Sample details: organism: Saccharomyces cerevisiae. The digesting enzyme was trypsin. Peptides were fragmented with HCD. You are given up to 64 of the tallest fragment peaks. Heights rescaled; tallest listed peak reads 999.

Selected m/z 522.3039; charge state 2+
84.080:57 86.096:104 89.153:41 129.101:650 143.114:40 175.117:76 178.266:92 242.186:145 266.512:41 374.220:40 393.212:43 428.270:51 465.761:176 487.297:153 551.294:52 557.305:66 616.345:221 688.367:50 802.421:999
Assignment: LKWELAQR (confident, 99%)
Molecular formula: C48H78N14O12
Bond coverage: 6 of 7
Measured neutral mass: 1042.593 Da
Order taken from the database: A6-Q7
Explained peaks: y1+ 175.117, y3+ 374.220, y4+ 487.297, y5+ 616.345, y6+ 802.421, y7++ 465.761, b2+ 242.186, b3+ 428.270, b4+ 557.305, immonium K-NH3 84.080, immonium L/I 86.096